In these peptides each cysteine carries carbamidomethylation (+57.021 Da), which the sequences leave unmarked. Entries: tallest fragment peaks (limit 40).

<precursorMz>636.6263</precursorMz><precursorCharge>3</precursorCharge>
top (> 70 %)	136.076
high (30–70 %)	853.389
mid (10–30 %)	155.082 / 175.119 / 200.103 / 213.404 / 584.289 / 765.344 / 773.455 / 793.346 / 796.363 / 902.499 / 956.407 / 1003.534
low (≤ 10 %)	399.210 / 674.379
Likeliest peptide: YRDGDSVYVGPDGQSHR (fairly confident, 90%)
Modified residues: none | Formula: C80H118N26O29 | Theoretical neutral mass: 1906.8558 Da | Bonds covered: 7 of 16 | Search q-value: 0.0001
Explained peaks:
| m/z | ion |
|---|---|
| 175.119 | y1 |
| 399.210 | y3 |
| 584.289 | y5 |
| 796.363 | y7 |
| 853.389 | y8 |
| 793.346 | b7 |
| 956.407 | b8 |
| 155.082 | internal GP |
| 136.076 | Y immonium |
Likely also present: AGAATEVELKER, 2+, precursor 637.34. Ions: b3 200.103, y5 674.379, y6 773.455, y8 1003.534

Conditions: Organism: Microbacterium sp. LEw-1055. Experimental condition: strain: Viu22. Proteolysis: trypsin. Analysis was carried out on Q Exactive HF.